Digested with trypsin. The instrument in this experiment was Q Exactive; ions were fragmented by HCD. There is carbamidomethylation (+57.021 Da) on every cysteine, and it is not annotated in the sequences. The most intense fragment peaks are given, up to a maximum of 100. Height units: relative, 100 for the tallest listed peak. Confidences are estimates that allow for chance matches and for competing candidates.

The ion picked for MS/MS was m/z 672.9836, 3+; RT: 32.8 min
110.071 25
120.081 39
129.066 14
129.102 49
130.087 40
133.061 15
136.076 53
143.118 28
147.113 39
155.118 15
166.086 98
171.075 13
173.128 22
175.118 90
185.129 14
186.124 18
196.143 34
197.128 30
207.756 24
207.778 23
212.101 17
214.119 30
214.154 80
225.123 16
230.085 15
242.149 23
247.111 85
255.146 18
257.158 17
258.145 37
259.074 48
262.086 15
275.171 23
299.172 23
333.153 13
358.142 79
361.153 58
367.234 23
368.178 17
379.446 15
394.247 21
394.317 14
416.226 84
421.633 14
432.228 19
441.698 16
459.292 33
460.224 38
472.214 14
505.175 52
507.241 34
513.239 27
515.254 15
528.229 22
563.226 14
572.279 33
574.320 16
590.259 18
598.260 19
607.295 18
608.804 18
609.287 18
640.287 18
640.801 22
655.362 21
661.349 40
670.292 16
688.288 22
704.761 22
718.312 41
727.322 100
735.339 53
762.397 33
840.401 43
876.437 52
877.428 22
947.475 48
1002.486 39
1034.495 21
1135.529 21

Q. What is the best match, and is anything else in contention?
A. {"VM[Oxidation]NVFGAM[Oxidation]TSANTSDALQK": "99%"}

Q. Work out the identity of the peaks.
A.
120.081  immonium F
129.102  y1-H2O
130.087  y1-NH3
147.113  y1
247.111  b2
257.158  y2-H2O
258.145  y2-NH3
275.171  y2
333.153  a3
361.153  b3
432.228  a4
459.292  y4
460.224  b4
574.320  y5
590.259  b5-NH3
607.295  b5
661.349  y6
718.312  b7-NH3
735.339  b7
762.397  y7
876.437  y8
947.475  y9
1034.495  y10

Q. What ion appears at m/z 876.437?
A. Ion: y8. m/z: 876.437. Corresponds to the last 8 residues (NTSDALQK), charge 1+.

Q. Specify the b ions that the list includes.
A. b2, b3, b4, b5 and b7.

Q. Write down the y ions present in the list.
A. y1, y2, y4, y5, y6, y7, y8, y9 and y10.

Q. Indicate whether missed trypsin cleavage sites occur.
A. Missed cleavages: none.